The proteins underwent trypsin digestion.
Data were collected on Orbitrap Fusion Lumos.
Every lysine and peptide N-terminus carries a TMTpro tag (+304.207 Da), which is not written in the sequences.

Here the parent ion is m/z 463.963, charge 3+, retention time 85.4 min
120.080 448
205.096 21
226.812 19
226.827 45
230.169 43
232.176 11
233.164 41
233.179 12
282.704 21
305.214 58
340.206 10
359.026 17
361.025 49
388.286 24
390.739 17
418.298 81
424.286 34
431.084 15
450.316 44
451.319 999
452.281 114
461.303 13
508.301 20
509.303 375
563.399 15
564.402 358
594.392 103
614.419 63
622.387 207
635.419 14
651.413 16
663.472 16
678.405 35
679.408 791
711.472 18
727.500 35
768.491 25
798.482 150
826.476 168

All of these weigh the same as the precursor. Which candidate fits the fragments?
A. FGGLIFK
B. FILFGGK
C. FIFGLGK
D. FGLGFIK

Candidate D, FGLGFIK.

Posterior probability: 99%
What each peak is: 120.080 [imm(F)]; 205.096 [int. GF]; 282.704 [y2^2]; 305.214 [intact tag]; 424.286 [a1]; 451.319 [y1]; 452.281 [b1]; 509.303 [b2]; 564.402 [y2]; 594.392 [a3]; 622.387 [b3]; 651.413 [a4]; 679.408 [b4]; 711.472 [y3]; 768.491 [y4]; 798.482 [a5]; 826.476 [b5]